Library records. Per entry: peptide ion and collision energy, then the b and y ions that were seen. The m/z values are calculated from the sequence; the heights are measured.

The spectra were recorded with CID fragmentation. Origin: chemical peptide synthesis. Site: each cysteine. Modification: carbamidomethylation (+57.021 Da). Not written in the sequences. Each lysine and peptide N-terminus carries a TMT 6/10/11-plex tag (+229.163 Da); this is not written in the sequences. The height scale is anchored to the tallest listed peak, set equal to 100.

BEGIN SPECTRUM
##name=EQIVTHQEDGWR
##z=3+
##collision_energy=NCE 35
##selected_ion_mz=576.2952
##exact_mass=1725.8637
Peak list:
175.119[6%] = y1
331.648[2%] = y5++
359.213[7%] = b1
361.198[3%] = y2
395.678[2%] = y6++
418.220[89%] = y3
464.207[66%] = y7++
469.269[36%] = b6++
487.271[40%] = b2
514.731[21%] = y8++
533.247[100%] = y4
564.265[22%] = y9++
597.819[15%] = b8++
600.355[73%] = b3
655.333[60%] = b9++
662.289[69%] = y5
683.844[18%] = b10++
684.836[5%] = y11++
699.424[77%] = b4
776.883[11%] = b11++
790.348[94%] = y6
800.472[74%] = b5
927.407[27%] = y7
937.530[11%] = b6
1028.454[24%] = y8
1127.523[2%] = y9
END SPECTRUM

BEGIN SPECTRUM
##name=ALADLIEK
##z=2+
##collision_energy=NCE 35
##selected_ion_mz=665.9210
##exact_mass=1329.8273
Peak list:
301.207[18%] = b1
376.276[32%] = y1
414.291[22%] = b2
485.328[19%] = b3
505.318[30%] = y2
600.355[100%] = b4
618.402[24%] = y3
713.440[24%] = b5
731.486[81%] = y4
826.524[25%] = b6
846.513[23%] = y5
917.551[29%] = y6
955.566[24%] = b7
1030.635[21%] = y7
END SPECTRUM

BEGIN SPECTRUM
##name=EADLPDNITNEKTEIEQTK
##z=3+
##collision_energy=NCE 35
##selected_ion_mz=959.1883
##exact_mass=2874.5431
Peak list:
359.213[8%] = b1
376.276[11%] = y1
430.250[5%] = b2
477.323[8%] = y2
545.277[91%] = b3
605.382[11%] = y3
658.361[25%] = b4
717.932[17%] = y8++
734.425[11%] = y4
755.414[1%] = b5
782.453[6%] = y9++
839.475[7%] = y10++
847.509[13%] = y5
870.441[29%] = b6
889.999[18%] = y11++
899.983[14%] = b12++
946.541[3%] = y12++
976.551[5%] = y6
984.484[4%] = b7
1003.562[61%] = y13++
1015.028[18%] = b14++
1061.076[4%] = y14++
1071.570[7%] = b15++
1077.599[8%] = y7
1097.568[5%] = b8
1109.602[51%] = y15++
1136.091[9%] = b16++
1166.144[100%] = y16++
1198.615[3%] = b9
1200.121[7%] = b17++
1223.657[8%] = y17++
1250.645[4%] = b18++
1259.176[16%] = y18++
1312.658[4%] = b10
1434.857[3%] = y8
1441.701[6%] = b11
1677.942[2%] = y10
1778.990[2%] = y11
END SPECTRUM

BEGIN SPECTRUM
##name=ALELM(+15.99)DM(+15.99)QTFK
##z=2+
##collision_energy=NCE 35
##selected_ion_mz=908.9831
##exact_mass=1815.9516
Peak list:
376.276[33%] = y1
543.334[67%] = b3
656.418[33%] = b4
899.486[100%] = y5
918.480[67%] = b6
END SPECTRUM

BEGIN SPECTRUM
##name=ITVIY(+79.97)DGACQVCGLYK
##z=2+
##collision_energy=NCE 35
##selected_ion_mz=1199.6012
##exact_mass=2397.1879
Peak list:
343.254[4%] = b1
376.276[17%] = y1
444.302[12%] = b2
539.339[14%] = y2
543.370[17%] = b3
628.820[1%] = y8++
652.423[6%] = y3
656.454[17%] = b4
664.339[2%] = y9++
692.849[3%] = y10++
709.445[14%] = y4
750.363[2%] = y11++
869.475[30%] = y5
871.878[9%] = y12++
899.484[16%] = b5
928.420[3%] = y13++
968.544[12%] = y6
1014.511[84%] = b6
1028.478[3%] = y15++
1071.532[16%] = b7
1096.602[17%] = y7
1142.570[28%] = b8
1256.633[16%] = y8
1302.600[6%] = b9
1327.670[4%] = y9
1384.691[100%] = y10
1430.659[9%] = b10
1499.718[14%] = y11
1529.727[14%] = b11
1689.758[7%] = b12
1742.748[13%] = y12
1746.779[1%] = b13
1855.832[12%] = y13
1859.863[9%] = b14
1954.901[5%] = y14
END SPECTRUM

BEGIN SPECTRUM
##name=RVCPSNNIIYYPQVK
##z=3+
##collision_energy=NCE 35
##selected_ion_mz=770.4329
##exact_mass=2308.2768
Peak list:
350.731[21%] = y4++
376.276[13%] = y1
432.263[7%] = y5++
475.344[11%] = y2
529.274[16%] = b7++
585.816[23%] = b8++
603.403[5%] = y3
626.879[2%] = y8++
642.358[61%] = b9++
645.370[1%] = b3
683.900[2%] = y9++
700.456[89%] = y4
723.890[100%] = b10++
740.922[4%] = y10++
742.423[4%] = b4
805.422[97%] = b11++
832.964[2%] = y12++
853.948[3%] = b12++
863.519[20%] = y5
917.977[8%] = b13++
967.511[9%] = b14++
1026.582[20%] = y6
1139.666[6%] = y7
1170.625[4%] = b8
1283.709[7%] = b9
1446.772[5%] = b10
1609.836[7%] = b11
END SPECTRUM

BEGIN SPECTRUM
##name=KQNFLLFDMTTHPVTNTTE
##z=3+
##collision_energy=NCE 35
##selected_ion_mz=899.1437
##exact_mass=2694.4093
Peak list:
358.247[2%] = b2++
415.268[5%] = b3++
464.199[1%] = y4
488.803[12%] = b4++
545.345[33%] = b5++
565.246[4%] = y5
587.428[6%] = b1
601.887[40%] = b6++
664.315[1%] = y6
675.421[17%] = b7++
715.487[3%] = b2
732.934[100%] = b8++
747.332[2%] = y13++
761.368[40%] = y7
798.455[28%] = b9++
829.530[25%] = b3
848.978[27%] = b10++
860.417[3%] = y15++
968.032[61%] = b12++
976.598[3%] = b4
999.474[2%] = y9
1055.001[2%] = y18++
1066.092[41%] = b14++
1089.682[3%] = b5
1100.522[6%] = y10
1116.616[10%] = b15++
1173.638[14%] = b16++
1224.161[13%] = b17++
1231.562[11%] = y11
1274.685[4%] = b18++
1346.589[7%] = y12
1349.835[2%] = b7
1464.861[2%] = b8
1493.658[5%] = y13
1606.742[4%] = y14
1797.997[2%] = b11
END SPECTRUM